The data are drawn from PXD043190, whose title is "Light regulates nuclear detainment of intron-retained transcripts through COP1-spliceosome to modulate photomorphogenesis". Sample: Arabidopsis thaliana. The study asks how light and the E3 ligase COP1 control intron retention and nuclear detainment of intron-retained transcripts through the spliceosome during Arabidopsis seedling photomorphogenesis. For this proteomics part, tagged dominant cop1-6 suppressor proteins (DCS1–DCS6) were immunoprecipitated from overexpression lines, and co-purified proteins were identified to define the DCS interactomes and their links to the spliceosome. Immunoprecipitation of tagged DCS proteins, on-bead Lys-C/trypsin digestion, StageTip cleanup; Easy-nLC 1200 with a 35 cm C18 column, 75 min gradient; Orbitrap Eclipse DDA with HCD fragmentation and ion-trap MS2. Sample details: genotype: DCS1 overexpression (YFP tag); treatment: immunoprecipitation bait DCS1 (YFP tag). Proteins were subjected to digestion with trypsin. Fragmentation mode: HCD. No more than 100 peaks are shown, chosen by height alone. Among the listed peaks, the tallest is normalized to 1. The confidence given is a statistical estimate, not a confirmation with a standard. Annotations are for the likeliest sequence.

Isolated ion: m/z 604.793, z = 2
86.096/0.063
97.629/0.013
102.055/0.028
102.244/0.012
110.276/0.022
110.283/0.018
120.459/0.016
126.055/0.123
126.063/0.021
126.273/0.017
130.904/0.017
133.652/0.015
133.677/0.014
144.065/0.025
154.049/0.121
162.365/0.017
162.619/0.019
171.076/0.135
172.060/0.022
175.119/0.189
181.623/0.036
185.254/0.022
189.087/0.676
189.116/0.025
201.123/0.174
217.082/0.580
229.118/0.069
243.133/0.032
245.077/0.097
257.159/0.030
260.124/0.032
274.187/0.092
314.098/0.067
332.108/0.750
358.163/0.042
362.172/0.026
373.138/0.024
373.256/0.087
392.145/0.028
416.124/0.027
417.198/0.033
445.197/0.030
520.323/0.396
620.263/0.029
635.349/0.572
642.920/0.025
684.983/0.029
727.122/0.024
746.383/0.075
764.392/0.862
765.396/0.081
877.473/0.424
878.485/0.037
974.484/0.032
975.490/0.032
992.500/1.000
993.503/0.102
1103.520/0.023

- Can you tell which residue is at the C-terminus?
  Arginine (R)

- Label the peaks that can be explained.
  175.119 → y1+ +R
274.187 → y2+ +V
373.256 → y3+ +V
520.323 → y4+ +F
635.349 → y5+ +D
764.392 → y6+ +E
877.473 → y7+ +L
992.500 → y8+ +D
217.082 → b2+ +SE
332.108 → b3+ +D
257.159 → y2-NH3+
746.383 → y6-H2O+
974.484 → y8-H2O+
314.098 → b3-H2O+
189.087 → a2+
201.123 → internal-DL-CO
229.118 → internal-DL
243.133 → internal-LE
245.077 → internal-ED
362.172 → internal-DFV
392.145 → internal-EDF
86.096 → Imm-L/I
102.055 → Imm-E
765.396 → y6+ 13C
975.490 → y8-H2O+ 13C
993.503 → y8+ 13C

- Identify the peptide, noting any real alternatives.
  SEDLEDFVVR
Match probability: 0.99